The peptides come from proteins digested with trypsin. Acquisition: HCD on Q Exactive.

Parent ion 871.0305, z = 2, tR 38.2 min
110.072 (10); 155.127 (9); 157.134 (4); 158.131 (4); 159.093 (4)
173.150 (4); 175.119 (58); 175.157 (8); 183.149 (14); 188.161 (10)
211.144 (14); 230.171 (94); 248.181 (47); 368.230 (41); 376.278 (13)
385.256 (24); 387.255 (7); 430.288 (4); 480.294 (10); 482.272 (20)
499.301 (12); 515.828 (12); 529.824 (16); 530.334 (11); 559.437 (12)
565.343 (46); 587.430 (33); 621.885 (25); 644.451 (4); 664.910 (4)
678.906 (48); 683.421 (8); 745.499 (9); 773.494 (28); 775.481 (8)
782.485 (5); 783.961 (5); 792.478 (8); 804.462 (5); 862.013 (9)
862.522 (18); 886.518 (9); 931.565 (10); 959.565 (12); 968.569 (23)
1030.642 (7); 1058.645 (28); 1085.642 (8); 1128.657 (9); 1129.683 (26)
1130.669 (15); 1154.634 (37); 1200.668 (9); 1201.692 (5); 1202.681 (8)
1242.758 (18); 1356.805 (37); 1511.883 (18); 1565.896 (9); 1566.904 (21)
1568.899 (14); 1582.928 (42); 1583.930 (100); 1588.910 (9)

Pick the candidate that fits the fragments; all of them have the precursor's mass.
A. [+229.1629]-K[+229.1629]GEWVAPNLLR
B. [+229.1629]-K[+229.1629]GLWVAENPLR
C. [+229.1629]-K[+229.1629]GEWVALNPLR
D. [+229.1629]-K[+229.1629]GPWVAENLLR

C ([+229.1629]-K[+229.1629]GEWVALNPLR). Matched ions (b and y): 14 for A, 11 for B, 19 for C and 5 for D.

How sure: 99%
Peak identities: 175.119 y1; 385.256 y3; 499.301 y4; 683.421 y6; 782.485 y7; 968.569 y8; 1154.634 y10; 587.430 b1; 644.451 b2; 773.494 b3; 959.565 b4; 1058.645 b5; 529.824 b5(2+); 1129.683 b6; 565.343 b6(2+); 1242.758 b7; 621.885 b7(2+); 1356.805 b8; 678.906 b8(2+); 368.230 y3-17; 482.272 y4-17; 559.437 a1; 745.499 a3; 1030.642 a5; 862.522 p-17(2+); 183.149 internal-PL-28; 211.144 internal-PL; 159.093 imm(W); 230.171 whole tag